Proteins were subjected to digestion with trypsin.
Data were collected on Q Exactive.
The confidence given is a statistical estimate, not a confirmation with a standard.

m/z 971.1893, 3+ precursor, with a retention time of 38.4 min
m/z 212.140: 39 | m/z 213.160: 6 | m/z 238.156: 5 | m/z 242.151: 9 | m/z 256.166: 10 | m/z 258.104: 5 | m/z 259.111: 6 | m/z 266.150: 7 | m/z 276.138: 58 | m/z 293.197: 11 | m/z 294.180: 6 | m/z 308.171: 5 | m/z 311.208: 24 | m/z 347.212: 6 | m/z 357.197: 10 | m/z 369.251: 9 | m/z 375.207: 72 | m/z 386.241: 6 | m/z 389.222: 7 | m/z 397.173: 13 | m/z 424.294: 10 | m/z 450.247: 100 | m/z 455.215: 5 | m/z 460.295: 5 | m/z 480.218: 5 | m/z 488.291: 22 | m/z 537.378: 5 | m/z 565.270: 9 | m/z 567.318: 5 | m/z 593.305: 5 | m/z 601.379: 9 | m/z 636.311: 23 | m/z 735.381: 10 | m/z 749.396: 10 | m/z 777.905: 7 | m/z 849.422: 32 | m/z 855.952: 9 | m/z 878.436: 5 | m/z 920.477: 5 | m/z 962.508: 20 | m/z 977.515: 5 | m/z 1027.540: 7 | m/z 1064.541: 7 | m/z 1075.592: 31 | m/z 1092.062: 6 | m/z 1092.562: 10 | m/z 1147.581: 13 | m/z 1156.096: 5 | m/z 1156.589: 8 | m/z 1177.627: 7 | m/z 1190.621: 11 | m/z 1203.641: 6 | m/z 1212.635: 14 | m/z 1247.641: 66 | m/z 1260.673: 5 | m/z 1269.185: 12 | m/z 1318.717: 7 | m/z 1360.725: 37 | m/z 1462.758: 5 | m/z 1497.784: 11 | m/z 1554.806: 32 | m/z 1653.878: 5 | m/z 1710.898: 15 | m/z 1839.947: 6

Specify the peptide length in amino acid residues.
Residue count: 27.

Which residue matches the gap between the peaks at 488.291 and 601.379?
Taking the difference yields 113.088, in agreement with leucine or isoleucine (L/I), residue mass 113.084.

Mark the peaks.
450.247 → y4+
565.270 → y5+
636.311 → y6+
735.381 → y7+
849.422 → y8+
962.508 → y9+
1075.592 → y10+
1190.621 → y11+
1247.641 → y12+
1360.725 → y13+
1497.784 → y14+
749.396 → y14++
1554.806 → y15+
777.905 → y15++
1653.878 → y16+
1710.898 → y17+
855.952 → y17++
1839.947 → y18+
920.477 → y18++
1027.540 → y20++
1092.062 → y21++
1156.096 → y22++
1212.635 → y23++
1269.185 → y24++
1318.717 → y25++
276.138 → b2+
375.207 → b3+
488.291 → b4+
601.379 → b5+
1147.581 → y22-NH3++
1260.673 → y24-NH3++
212.140 → b2-CH4SO+
259.111 → b2-NH3+
311.208 → b3-CH4SO+
357.197 → b3-H2O+
424.294 → b4-CH4SO+
537.378 → b5-CH4SO+
347.212 → a3+
460.295 → a4+
213.160 → int VI
242.151 → int LQ
308.171 → int GHL
1092.562 → y21++ 13C
1156.589 → y22++ 13C

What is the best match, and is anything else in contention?
* M[+15.9949]KVILQETLEGVGHLGDLINVADGFAR	99%